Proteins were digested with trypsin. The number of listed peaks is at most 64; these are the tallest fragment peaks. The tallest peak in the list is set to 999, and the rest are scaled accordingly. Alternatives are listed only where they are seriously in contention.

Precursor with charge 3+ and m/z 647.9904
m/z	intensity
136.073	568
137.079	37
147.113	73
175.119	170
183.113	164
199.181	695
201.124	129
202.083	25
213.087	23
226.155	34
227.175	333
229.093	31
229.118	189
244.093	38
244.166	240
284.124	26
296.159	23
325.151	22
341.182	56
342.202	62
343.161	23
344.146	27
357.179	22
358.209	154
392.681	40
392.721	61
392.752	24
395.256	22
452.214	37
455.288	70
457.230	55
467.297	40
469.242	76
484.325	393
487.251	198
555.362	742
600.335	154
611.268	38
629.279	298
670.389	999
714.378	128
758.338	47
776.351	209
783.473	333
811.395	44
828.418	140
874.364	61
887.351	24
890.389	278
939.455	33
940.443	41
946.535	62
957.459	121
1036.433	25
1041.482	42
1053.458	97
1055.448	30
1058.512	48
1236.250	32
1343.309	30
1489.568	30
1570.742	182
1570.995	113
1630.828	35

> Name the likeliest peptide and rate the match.
  LIIDLDNSTENNLENPK (high)

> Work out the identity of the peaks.
147.11: y1
199.18: a2
226.16: y2-H2O
227.18: b2
244.17: y2
341.18: y3-NH3
342.20: internal-IID
343.16: internal-LDN
344.15: internal-DLD
357.18: internal-NLE
358.21: y3
455.29: b4
457.23: internal-IDLD
469.24: y4-H2O
487.25: y4
600.34: y5
714.38: y6
811.40: y7-NH3
828.42: y7
939.46: y8-H2O
940.44: y8-NH3
957.46: y8
1041.48: y9-NH3
1058.51: y9

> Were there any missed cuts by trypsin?
Missed cleavages: none.